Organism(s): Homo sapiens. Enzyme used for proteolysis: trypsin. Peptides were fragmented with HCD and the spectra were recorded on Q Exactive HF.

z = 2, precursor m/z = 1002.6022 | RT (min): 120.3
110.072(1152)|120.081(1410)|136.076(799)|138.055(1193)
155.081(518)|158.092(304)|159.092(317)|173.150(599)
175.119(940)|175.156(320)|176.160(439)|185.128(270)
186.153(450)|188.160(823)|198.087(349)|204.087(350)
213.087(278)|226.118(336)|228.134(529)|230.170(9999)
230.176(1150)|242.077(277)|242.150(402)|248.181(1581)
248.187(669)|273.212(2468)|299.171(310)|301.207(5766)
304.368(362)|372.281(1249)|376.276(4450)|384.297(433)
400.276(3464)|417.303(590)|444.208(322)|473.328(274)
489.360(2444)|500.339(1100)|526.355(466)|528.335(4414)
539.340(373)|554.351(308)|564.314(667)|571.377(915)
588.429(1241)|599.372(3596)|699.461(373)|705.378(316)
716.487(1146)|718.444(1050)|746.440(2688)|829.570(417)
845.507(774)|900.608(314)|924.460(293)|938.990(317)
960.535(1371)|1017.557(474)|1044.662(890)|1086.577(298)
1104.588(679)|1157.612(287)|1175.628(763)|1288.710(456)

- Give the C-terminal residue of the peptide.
  Lysine, K.

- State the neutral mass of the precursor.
  Neutral mass = 2 × (m/z − 1.00728) = 2003.190 Da.

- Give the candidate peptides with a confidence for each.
  - [+229.1629]-AVQAFVDGSAIQVLK[+229.1629] [99%]

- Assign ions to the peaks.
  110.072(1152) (?)|120.081(1410) (imm. F)|136.076(799) (?)|138.055(1193) (?)
155.081(518) (?)|158.092(304) (?)|159.092(317) (?)|173.150(599) (?)
175.119(940) (?)|175.156(320) (?)|176.160(439) (?)|185.128(270) (internal AI)
186.153(450) (?)|188.160(823) (?)|198.087(349) (?)|204.087(350) (?)
213.087(278) (?)|226.118(336) (?)|228.134(529) (internal VQ)|230.170(9999) (tag ion)
230.176(1150) (?)|242.077(277) (?)|242.150(402) (internal IQ)|248.181(1581) (?)
248.187(669) (?)|273.212(2468) (a1)|299.171(310) (internal VQA)|301.207(5766) (b1)
304.368(362) (?)|372.281(1249) (a2)|376.276(4450) (y1)|384.297(433) (?)
400.276(3464) (b2)|417.303(590) (?)|444.208(322) (?)|473.328(274) (?)
489.360(2444) (y2)|500.339(1100) (a3)|526.355(466) (?)|528.335(4414) (b3)
539.340(373) (?)|554.351(308) (?)|564.314(667) (?)|571.377(915) (a4)
588.429(1241) (y3)|599.372(3596) (b4)|699.461(373) (y4-NH3)|705.378(316) (?)
716.487(1146) (y4)|718.444(1050) (a5)|746.440(2688) (b5)|829.570(417) (y5)
845.507(774) (b6)|900.608(314) (y6)|924.460(293) (?)|938.990(317) (?)
960.535(1371) (b7)|1017.557(474) (b8)|1044.662(890) (y8)|1086.577(298) (b9-H2O)
1104.588(679) (b9)|1157.612(287) (b10-H2O)|1175.628(763) (b10)|1288.710(456) (b11)

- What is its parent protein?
  SPATS2-like protein (SPATS2L, Q9NUQ6), residues 43 to 57.